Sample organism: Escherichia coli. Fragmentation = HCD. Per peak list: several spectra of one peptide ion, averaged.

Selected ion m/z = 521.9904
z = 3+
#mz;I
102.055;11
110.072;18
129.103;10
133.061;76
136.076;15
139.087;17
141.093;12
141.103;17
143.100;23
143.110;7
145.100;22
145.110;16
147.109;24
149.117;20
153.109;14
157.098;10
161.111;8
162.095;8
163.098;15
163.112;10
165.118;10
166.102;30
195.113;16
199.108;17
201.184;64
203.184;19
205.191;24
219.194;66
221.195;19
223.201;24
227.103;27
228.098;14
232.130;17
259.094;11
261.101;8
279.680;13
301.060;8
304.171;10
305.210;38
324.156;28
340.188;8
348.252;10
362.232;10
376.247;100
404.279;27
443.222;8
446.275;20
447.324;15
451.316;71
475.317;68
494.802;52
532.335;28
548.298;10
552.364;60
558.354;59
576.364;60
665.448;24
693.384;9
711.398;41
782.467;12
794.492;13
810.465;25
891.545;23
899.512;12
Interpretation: [iTRAQ8plex]-AVTPPELTK[iTRAQ8plex], 99%
Modifications: an iTRAQ 8-plex tag on the N-terminus and an iTRAQ 8-plex tag on K9 | Chemical formula: C57[13C]14H122N16[15N]2O20 | Monoisotopic mass: 1562.9493 Da | Cleavages seen: 8 of 8 | Source protein: 2,3-bisphosphoglycerate-dependent phosphoglycerate mutase (gpmA, P62707) | Protein positions: 120-128 | Residues whose order the peaks leave open: none
Peak assignments: immonium E at 102.06, whole tag at 305.21, PPE internal at 324.16, PEL internal at 340.19, a1 at 348.25, b1 at 376.25, y5(2+) at 446.28, a2 at 447.32, y1 at 451.32, b2 at 475.32, y6(2+) at 494.80, y2 at 552.36, b3-18 at 558.35, b3 at 576.36, y3 at 665.45, y4 at 794.49, y5 at 891.55, b6 at 899.51